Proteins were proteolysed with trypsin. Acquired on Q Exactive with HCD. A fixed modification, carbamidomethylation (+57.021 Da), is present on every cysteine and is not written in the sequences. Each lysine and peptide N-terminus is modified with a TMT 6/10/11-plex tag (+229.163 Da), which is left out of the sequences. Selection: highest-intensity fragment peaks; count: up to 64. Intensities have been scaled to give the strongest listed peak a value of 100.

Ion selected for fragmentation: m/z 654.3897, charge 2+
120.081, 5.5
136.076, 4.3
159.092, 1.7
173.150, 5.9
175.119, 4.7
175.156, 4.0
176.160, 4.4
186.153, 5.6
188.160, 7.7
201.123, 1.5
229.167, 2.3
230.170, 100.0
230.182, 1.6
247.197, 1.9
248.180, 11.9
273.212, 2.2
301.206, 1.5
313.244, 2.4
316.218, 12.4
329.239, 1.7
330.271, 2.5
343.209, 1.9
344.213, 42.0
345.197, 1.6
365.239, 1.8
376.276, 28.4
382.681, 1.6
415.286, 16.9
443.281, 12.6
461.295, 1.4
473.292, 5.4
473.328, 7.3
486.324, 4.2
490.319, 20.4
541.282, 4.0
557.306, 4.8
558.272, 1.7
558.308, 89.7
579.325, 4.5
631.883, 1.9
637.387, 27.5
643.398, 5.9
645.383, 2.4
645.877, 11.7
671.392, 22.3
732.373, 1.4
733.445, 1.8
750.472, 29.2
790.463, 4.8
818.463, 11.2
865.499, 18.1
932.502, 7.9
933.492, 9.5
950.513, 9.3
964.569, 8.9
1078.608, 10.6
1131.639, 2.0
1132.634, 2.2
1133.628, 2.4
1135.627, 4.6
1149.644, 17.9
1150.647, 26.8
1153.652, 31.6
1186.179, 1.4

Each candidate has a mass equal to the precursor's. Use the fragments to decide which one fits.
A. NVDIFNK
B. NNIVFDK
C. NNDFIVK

Result: A, NVDIFNK.

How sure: 99%
Peaks accounted for: 120.081 = Imm-F, 230.170 = tag ion, 316.218 = a1, 344.213 = b1, 376.276 = y1, 415.286 = a2, 443.281 = b2, 473.292 = y2-NH3, 490.319 = y2, 541.282 = b3-NH3, 558.308 = b3, 637.387 = y3, 643.398 = a4, 645.383 = p-H2O++, 645.877 = p-NH3++, 671.392 = b4, 733.445 = y4-NH3, 750.472 = y4, 790.463 = a5, 818.463 = b5, 865.499 = y5, 932.502 = b6, 964.569 = y6